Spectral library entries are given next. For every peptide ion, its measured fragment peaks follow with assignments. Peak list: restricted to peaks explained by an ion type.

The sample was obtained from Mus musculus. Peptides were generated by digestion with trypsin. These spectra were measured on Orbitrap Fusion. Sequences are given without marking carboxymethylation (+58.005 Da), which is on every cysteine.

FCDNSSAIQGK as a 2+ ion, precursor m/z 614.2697
120.081 87 immonium F
129.103 18 y(1)-H2O
147.113 11 y(1)
186.125 4 y(2)-H2O
204.135 33 y(2)
277.050 5 CD internal
281.097 100 a(2)
309.092 25 b(2)
314.184 17 y(3)-H2O
315.169 18 y(3)-NH3
332.196 36 y(3)
391.092 5 CDN internal
424.120 6 b(3)
445.281 17 y(4)
516.316 13 y(5)
603.350 26 y(6)
690.384 30 y(7)
787.393 5 y(8)-NH3
804.428 28 y(8)
901.432 5 y(9)-H2O
902.426 18 y(9)-NH3
919.454 64 y(9)
1063.456 11 y(10)-NH3
1080.473 24 y(10)
Posterior probability: 99%

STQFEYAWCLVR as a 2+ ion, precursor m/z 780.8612
136.076 21 immonium Y
171.077 15 b(2)-H2O
175.120 23 y(1)
189.089 11 b(2)
248.141 7 QF-CO internal
276.137 9 QF internal
299.138 22 b(3)-H2O
317.148 13 b(3)
464.216 12 b(4)
548.291 36 y(4)
677.824 27 y(10)-H2O(2+)
734.371 52 y(5)
805.411 64 y(6)
968.474 100 y(7)
1097.521 85 y(8)
1244.589 94 y(9)
1372.651 11 y(10)
Posterior probability: 99%